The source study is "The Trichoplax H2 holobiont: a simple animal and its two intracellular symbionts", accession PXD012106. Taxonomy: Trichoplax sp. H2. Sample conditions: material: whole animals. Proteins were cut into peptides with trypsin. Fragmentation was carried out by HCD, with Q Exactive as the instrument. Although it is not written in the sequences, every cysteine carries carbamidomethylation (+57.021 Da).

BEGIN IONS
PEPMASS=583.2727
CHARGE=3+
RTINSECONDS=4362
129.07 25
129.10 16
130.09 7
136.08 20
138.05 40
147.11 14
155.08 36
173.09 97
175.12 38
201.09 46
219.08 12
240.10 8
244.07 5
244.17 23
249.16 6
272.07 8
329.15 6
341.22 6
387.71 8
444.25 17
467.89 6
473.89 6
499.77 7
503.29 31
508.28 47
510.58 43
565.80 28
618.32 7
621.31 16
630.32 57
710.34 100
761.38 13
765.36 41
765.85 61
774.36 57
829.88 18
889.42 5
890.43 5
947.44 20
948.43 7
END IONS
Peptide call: AEQCEDQLRDTVQR
Est. probability: 99%
Modified residues: only the fixed ones
Elemental formula: C68H114N24O28S
Calculated mass: 1746.7955 Da
Precursor error: +0.4 ppm
Backbone bonds with an ion: 10 of 13
Protein match: Tropomyosin (TRIADDRAFT_60383, B3S827)
Location: 22-35
Precursor neutral mass: 1746.796 Da
Residues whose order the peaks leave open: A1-E2, T11-Q13
Fragment annotation: 175.12 -> y1+ | 503.29 -> y4+ | 618.32 -> y5+ | 387.71 -> y6++ | 444.25 -> y7++ | 508.28 -> y8++ | 565.80 -> y9++ | 630.32 -> y10++ | 710.34 -> y11++ | 473.89 -> y11+++ | 774.36 -> y12++ | 201.09 -> b2+ | 329.15 -> b3+ | 499.77 -> y8-NH3++ | 621.31 -> y10-H2O++ | 765.36 -> y12-H2O++ | 765.85 -> y12-NH3++ | 829.88 -> y13-H2O++ | 173.09 -> a2+